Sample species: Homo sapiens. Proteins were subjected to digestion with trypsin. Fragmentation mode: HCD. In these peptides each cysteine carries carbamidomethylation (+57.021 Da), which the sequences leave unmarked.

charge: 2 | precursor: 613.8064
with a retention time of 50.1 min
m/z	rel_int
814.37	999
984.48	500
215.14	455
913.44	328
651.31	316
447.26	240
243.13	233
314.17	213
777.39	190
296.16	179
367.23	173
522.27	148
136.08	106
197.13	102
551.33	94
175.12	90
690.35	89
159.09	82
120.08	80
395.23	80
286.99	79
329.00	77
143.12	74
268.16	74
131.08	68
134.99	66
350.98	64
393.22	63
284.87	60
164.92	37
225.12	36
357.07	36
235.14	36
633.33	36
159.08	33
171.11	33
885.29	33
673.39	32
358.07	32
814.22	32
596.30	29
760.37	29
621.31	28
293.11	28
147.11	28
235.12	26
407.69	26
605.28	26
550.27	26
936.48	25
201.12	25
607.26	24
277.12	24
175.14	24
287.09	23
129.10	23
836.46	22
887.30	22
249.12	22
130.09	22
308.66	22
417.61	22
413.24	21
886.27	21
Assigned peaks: 175.12 = y1, 393.22 = y3, 522.27 = y4, 651.31 = y5, 814.37 = y6, 407.69 = y6++, 913.44 = y7, 984.48 = y8, 243.13 = b2, 314.17 = b3, 413.24 = b4, 225.12 = b2-H2O, 296.16 = b3-H2O, 395.23 = b4-H2O, 215.14 = a2, 143.12 = int(AV-CO), 171.11 = int(AV), 249.12 = int(EF-CO), 277.12 = int(EF), 293.11 = int(YE), 120.08 = F immonium, 136.08 = Y immonium
Rank 1: Q(deam)LAVYEEFAR
How sure: 99%
Not ruled out: none
PTMs: deamidation on Q1
Precursor mass error: +0.3 ppm
Explained intensity: 65%
Protein match: CCR4-NOT transcription complex subunit 1 (CNOT1, A5YKK6)
Species: Homo sapiens
Precursor neutral mass: 1225.598 Da